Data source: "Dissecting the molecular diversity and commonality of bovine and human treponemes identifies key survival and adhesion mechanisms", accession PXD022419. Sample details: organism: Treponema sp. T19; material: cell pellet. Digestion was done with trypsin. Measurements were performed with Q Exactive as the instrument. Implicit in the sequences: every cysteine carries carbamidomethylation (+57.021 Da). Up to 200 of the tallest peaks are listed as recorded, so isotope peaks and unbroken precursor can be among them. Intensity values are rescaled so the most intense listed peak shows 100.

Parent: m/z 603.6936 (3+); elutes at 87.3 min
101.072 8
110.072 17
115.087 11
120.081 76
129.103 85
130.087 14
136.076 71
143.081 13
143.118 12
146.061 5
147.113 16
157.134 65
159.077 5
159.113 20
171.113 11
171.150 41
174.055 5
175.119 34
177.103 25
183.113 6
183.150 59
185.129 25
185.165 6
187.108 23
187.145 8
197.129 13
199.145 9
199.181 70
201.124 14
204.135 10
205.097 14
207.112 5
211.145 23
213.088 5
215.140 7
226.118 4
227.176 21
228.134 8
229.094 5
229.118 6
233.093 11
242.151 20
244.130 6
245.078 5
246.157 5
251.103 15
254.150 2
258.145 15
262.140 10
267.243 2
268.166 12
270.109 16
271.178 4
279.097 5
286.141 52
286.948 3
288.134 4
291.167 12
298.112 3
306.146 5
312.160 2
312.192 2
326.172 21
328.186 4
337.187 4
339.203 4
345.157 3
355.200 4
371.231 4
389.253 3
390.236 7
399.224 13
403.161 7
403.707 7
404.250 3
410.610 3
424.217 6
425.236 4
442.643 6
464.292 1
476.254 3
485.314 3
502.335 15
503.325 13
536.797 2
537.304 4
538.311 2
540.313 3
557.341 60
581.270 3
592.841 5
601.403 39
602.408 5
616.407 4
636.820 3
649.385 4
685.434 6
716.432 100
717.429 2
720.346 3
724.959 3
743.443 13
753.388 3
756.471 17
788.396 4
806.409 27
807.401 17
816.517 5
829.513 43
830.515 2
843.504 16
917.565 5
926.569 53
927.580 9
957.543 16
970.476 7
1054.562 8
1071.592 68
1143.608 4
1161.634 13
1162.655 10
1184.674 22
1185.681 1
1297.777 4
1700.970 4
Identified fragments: y1 = 175.12; a2 = 199.18; b2 = 227.18; y2 = 246.16; internal-LDG = 286.14; internal-PLT = 312.19; a4 = 371.23; b4 = 399.22; y5-NH3 = 540.31; y5 = 557.34; y11++ = 592.84; y12++ = 649.39; y6 = 685.43; y7 = 756.47; y8 = 843.50; y9 = 957.54; y10-NH3 = 1054.56; y10 = 1071.59; y11 = 1184.67; y11 isotope = 1185.68
First choice: LLDGILINNSAKPLTAR (99%)
Modified residues: none
Calculated mass: 1808.0520 Da
Precursor mass error: +3.9 ppm
Bond coverage: 12 of 16
Protein match: Lipoprotein (HMPREF9195_01319, A0AA87NMA6)
Order not shown by the fragments: D3-G4, P13-T15